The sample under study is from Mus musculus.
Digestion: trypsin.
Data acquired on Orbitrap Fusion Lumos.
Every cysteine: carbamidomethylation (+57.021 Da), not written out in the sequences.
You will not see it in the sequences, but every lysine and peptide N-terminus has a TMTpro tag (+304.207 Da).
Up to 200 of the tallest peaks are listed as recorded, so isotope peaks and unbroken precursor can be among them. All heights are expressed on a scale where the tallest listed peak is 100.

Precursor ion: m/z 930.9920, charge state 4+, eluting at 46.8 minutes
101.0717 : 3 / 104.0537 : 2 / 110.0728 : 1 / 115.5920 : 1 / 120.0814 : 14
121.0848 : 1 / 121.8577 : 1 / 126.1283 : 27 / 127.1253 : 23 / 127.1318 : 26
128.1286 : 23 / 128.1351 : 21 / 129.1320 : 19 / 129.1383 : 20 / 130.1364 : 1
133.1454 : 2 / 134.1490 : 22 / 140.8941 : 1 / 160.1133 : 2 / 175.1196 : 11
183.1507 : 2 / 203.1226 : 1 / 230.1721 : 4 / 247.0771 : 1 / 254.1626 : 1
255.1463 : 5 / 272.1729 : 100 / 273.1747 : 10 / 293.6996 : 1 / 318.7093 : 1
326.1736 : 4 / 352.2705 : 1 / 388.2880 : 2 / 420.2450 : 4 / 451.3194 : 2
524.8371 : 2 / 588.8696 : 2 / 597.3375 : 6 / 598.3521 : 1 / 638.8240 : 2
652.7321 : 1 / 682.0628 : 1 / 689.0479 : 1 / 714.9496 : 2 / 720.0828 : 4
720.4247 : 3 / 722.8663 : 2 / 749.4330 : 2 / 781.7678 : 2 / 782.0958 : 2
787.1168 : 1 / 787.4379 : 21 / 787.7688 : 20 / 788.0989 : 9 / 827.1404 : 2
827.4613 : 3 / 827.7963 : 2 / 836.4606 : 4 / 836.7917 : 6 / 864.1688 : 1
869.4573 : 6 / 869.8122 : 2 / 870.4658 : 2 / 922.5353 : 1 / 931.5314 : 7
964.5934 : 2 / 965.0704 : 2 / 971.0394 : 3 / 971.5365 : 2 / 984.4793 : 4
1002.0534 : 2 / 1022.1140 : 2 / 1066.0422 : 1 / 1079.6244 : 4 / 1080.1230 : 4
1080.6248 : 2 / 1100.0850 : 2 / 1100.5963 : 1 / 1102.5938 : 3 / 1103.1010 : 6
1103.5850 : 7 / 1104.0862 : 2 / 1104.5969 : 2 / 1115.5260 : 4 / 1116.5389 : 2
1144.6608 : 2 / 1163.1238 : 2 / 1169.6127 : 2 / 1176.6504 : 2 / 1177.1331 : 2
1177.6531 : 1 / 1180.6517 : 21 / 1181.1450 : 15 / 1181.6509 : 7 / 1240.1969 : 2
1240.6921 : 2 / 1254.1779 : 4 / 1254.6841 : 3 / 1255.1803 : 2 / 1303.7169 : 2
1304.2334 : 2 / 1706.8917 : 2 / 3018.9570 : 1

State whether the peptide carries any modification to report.
No, none.

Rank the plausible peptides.
DKPVQIRPWNLSDSDFVMDGSQPLDPR - confident

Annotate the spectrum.
y1+ (175.1196) | y2+ (272.1729) | y5+ (597.3375) | y8+ (869.4573) | y9+ (984.4793) | y10+ (1115.5260) | b1+ (420.2450) | b4++ (524.8371) | b5++ (588.8696) | b11+++ (652.7321) | b12++ (1022.1140) | b13++ (1079.6244) | b13+++ (720.0828) | b15++ (1180.6517) | b15+++ (787.4379) | b16++ (1254.1779) | b16+++ (836.4606) | b17++ (1303.7169) | y2-H2O+ (254.1626) | y2-NH3+ (255.1463) | b7-NH3++ (714.9496) | MD internal (247.0771) | PLD internal (326.1736) | imm. Q (101.0717) | imm. M (104.0537) | imm. F (120.0814) | tag reporter (126.1283) | tag reporter (127.1253) | tag reporter (127.1318) | tag reporter (128.1286) | tag reporter (128.1351) | tag reporter (129.1320) | tag reporter (129.1383) | tag reporter (130.1364) | tag reporter (133.1454) | tag reporter (134.1490) | imm. F 13C (121.0848) | y2+ 13C (273.1747) | b15+++ 13C (787.7688) | b15+++ 13C2 (788.0989) | b16+++ 13C (836.7917) | y8+ 13C (870.4658) | b13++ 13C (1080.1230) | b13++ 13C2 (1080.6248) | y10+ 13C (1116.5389) | b15++ 13C (1181.1450) | b15++ 13C2 (1181.6509) | b16++ 13C (1254.6841) | b16++ 13C2 (1255.1803)

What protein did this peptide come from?
Cytoplasmic polyadenylation element-binding protein 2 (Cpeb2, Q812E0), residues 345 to 371; it is shared, with other genes numbering 2.

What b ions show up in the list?
b1, b4, b5, b11, b12, b13, b15, b16 and b17.

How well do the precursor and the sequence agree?
The calculated m/z is 930.9879, so the error is +4.4 ppm.

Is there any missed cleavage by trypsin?
Count: 0.